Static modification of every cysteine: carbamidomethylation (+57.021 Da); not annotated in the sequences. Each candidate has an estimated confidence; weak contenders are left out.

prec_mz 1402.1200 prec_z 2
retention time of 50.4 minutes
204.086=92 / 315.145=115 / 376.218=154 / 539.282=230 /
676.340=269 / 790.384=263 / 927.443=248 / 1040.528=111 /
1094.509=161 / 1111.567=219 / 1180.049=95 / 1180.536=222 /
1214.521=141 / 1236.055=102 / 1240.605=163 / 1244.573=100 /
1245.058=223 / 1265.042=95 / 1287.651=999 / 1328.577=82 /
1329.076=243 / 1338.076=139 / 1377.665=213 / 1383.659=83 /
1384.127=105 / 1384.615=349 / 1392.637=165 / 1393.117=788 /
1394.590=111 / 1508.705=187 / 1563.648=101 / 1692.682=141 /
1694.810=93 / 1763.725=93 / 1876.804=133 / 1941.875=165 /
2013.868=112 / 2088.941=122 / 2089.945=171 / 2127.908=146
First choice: WQEGN(+0.98)VFSCSVMHEALHNHYTQK, 0.98
Calculated mass: 2802.2279 Da
Precursor mass error: -0.9 ppm
Explained intensity: 70%
Bond coverage: 18 of 22
Protein: Immunoglobulin heavy constant gamma 4 (IGHG4, P01861)
Protein positions: 297-319
Protein's organism: Homo sapiens
Order not shown by the fragments: W1-Q2, G4-N5, S8-C9, S10-V11
Peak assignments:
- b2, 315.15
- y3, 376.22
- y4, 539.28
- y5, 676.34
- y6, 790.38
- y7, 927.44
- y8, 1040.53
- y18(2+), 1094.51
- y9, 1111.57
- y20(2+), 1180.54
- b20(2+), 1214.52
- y21-H2O(2+), 1236.06
- y10, 1240.61
- y21(2+), 1245.06
- b21(2+), 1265.04
- b22(2+), 1329.08
- y11, 1377.67
- precursor-H2O(2+), 1393.12
- y12, 1508.71
- b13, 1563.65
- b14, 1692.68
- y14, 1694.81
- b15, 1763.73
- b16, 1876.80
- y16, 1941.88
- b17, 2013.87
- y17, 2088.94
- y17 M+1, 2089.95
- b18, 2127.91

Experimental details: Organism(s): Homo sapiens. Experimental condition: material: serum antibodies; extract: desmoglein affinity-purified (bound) fraction; method: LC-MS/MS, Q Exactive Plus. Proteolysis was carried out with trypsin. Fragmentation was carried out by HCD.